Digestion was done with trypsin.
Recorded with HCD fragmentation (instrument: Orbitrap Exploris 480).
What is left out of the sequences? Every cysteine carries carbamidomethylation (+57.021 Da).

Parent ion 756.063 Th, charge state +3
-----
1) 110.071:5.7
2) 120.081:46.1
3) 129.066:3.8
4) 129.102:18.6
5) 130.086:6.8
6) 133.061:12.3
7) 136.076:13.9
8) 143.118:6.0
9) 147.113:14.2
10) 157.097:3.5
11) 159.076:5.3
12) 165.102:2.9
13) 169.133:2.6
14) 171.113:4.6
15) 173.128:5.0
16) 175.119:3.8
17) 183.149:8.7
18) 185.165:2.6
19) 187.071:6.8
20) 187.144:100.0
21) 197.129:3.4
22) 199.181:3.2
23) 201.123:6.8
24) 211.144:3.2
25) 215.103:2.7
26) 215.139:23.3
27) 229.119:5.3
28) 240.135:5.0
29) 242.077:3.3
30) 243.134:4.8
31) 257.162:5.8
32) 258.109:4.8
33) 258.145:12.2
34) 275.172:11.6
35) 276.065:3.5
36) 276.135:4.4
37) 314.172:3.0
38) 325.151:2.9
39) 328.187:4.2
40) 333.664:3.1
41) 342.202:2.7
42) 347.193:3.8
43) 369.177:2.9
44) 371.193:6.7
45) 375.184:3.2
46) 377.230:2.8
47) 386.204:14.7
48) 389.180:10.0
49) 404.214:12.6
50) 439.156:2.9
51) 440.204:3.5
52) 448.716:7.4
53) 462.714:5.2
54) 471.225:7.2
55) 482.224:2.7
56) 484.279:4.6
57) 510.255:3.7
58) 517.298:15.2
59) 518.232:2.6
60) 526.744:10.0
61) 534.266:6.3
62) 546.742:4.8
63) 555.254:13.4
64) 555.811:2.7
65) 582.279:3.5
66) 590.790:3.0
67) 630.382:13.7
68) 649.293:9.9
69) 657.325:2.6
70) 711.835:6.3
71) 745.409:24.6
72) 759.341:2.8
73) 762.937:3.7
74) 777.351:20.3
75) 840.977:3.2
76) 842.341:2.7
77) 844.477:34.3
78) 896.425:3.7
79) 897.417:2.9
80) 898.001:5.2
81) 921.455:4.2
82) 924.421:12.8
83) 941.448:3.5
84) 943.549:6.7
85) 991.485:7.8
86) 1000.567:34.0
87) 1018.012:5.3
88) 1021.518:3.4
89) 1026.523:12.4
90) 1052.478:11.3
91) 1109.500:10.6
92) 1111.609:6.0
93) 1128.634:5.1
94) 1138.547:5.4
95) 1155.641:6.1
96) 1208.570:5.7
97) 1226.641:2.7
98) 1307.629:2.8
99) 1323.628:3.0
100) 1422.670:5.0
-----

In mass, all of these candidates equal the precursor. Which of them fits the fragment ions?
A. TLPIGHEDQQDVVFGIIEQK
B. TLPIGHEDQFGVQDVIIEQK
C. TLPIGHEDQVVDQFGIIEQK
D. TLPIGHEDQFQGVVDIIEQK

Best fit: D
Ion matches (b and y): 9 for A, 12 for B, 9 for C and 16 for D.

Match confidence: almost certain
Peak assignments: 110.07 immonium H; 120.08 immonium F; 129.10 y1-H2O; 130.09 y1-NH3; 143.12 int. IG-CO; 147.11 y1; 157.10 int. GV; 171.11 int. IG; 183.15 int. LP-CO; 187.14 a2; 197.13 b2-H2O; 201.12 int. DI-CO; 211.14 int. LP; 215.10 int. VD; 215.14 b2; 229.12 int. DI; 243.13 int. IE; 257.16 y2-H2O; 258.11 int. EQ; 258.15 y2-NH3; 275.17 y2; 276.14 int. QF; 314.17 int. VVD; 328.19 int. VDI; 342.20 int. DII; 371.19 int. IEQ; 386.20 y3-H2O; 404.21 y3; 439.16 int. GHED; 484.28 int. IIEQ; 517.30 y4; 534.27 int. PIGHE; 555.81 y10-H2O^2+; 630.38 y5; 649.29 int. PIGHED; 745.41 y6; 844.48 y7; 921.46 y16^2+; 943.55 y8; 991.49 b9; 1000.57 y9; 1018.01 y18-NH3^2+; 1026.52 y18^2+; 1111.61 y10-NH3; 1128.63 y10; 1138.55 b10; 1323.63 b12